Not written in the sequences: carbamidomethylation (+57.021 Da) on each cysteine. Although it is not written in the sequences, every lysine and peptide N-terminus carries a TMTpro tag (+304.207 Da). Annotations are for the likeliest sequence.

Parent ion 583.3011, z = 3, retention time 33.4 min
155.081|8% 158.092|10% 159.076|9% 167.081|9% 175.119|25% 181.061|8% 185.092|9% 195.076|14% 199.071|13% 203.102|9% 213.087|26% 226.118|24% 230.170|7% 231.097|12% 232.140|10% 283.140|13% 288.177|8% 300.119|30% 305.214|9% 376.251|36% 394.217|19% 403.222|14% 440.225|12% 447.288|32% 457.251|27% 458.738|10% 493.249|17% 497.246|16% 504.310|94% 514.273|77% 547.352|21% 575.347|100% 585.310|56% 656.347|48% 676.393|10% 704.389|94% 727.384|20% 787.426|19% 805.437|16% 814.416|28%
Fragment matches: {"575.347": "b4", "704.389": "b5", "504.310": "b3", "514.273": "y5", "585.310": "y6", "656.347": "y7", "376.251": "b1", "447.288": "b2", "814.416": "y9", "457.251": "y4", "213.087": "internal ET-H2O", "175.119": "y1", "226.118": "internal PQ", "547.352": "a4", "727.384": "y8", "787.426": "b6-H2O", "805.437": "b6", "497.246": "y5-NH3", "283.140": "internal GPQ", "231.097": "internal ET", "440.225": "y4-NH3", "676.393": "a5", "232.140": "y2", "158.092": "y1-NH3", "305.214": "cleaved tag", "159.076": "internal SA", "203.102": "internal ET-CO", "155.081": "internal GP"}
Best candidate: AAGAETESAAAGPQGR
Est. probability: 99%
Other possibilities: none in contention
PTMs: only the fixed ones
Elemental formula: C65[13C]7H119N21[15N]2O27
Theoretical neutral mass: 1746.8821 Da
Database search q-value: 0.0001
Neutral mass: 1746.881 Da
Stretches of unproven order: P13-Q14

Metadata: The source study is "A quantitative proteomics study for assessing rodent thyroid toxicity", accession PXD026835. The sample analysed here came from Rattus norvegicus. Sample conditions: strain: Wistar (RjHan:WI), male; material: liver; fraction: 2. The enzyme used for digestion was trypsin. The mass spectrometer used was Q Exactive HF, with HCD as the fragmentation method.